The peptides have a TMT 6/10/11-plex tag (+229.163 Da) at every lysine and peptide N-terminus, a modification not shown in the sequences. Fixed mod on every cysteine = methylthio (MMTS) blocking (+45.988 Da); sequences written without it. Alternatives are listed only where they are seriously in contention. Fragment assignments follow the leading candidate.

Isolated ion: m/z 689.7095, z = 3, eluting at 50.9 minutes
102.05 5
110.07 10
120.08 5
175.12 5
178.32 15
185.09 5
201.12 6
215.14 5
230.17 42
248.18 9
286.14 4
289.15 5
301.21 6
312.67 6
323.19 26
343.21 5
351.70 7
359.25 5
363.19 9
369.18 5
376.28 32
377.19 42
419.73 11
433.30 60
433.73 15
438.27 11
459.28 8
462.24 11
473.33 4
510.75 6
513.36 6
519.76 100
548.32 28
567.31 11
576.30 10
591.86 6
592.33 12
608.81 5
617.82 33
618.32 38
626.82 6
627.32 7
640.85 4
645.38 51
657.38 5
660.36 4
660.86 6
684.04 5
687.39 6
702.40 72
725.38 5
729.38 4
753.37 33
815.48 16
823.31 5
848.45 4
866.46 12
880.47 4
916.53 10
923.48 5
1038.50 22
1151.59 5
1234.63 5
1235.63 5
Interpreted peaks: E immonium at 102.05; H immonium at 110.07; int. LT at 215.14; intact tag at 230.17; int. IGD at 286.14; b1 at 301.21; b4 2+ at 312.67; y4 2+ at 323.19; y5 2+ at 351.70; y1-NH3 at 359.25; y1 at 376.28; b5 2+ at 377.19; y2 at 433.30; b6 2+ at 433.73; b2 at 438.27; b7 2+ at 462.24; b8-H2O 2+ at 510.75; b8 2+ at 519.76; y3 at 548.32; b3 at 567.31; b9 2+ at 576.30; y10-H2O 2+ at 592.33; b10-H2O 2+ at 617.82; b10-H2O 2+ isotope at 618.32; b10 2+ at 626.82; b10 2+ isotope at 627.32; y4 at 645.38; precursor-NH3 3+ at 684.04; y5 at 702.40; a5 at 725.38; b5 at 753.37; y6 at 815.48; b6-H2O at 848.45; b6 at 866.46; y7 at 916.53; b7 at 923.48; b8 at 1038.50; b9 at 1151.59; b10-H2O at 1234.63; b10-H2O isotope at 1235.63
Potential peptides: {"AHEGEIGDLTLGPDGK": 0.99}
Molecular formula: C84[13C]8H149N21[15N]2O30
Calculated monoisotopic mass: 2066.1050 Da
Precursor error: +0.8 ppm
Share of listed intensity explained: 84%

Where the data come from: The sample originates from Mus musculus. Recorded for this sample: strain: C57BL/6J; material: quadriceps muscle; extract: TiO2 phosphopeptide enrichment (acetyl-lysine flow-through); sex: male; mixed groups: young, aged, aged + Corylin, pooled reference. Proteolysis was carried out with trypsin. Analysis was carried out on Orbitrap Fusion Lumos.